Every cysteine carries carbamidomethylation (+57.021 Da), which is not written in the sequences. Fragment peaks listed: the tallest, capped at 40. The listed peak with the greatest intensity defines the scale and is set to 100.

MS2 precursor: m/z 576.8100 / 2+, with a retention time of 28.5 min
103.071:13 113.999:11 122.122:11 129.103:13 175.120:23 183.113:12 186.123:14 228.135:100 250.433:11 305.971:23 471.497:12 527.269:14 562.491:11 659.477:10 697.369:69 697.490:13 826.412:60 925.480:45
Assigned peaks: 175.12 (y_1), 527.27 (y_4), 697.37 (y_6), 826.41 (y_7), 925.48 (y_8), 228.14 (b_2)
Potential peptides: {"LNVEAVNTHR": 0.99}
Molecular formula: C48H81N17O16
Theoretical neutral mass: 1151.6047 Da
Precursor error: +0.6 ppm
Cleavages seen: 5 of 9
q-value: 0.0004
Neutral mass: 1151.605 Da

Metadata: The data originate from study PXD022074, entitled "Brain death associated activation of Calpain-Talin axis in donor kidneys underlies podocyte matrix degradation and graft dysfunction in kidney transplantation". Sampled organism(s): Homo sapiens. Protease used: trypsin. Analysis was carried out on Q Exactive HF.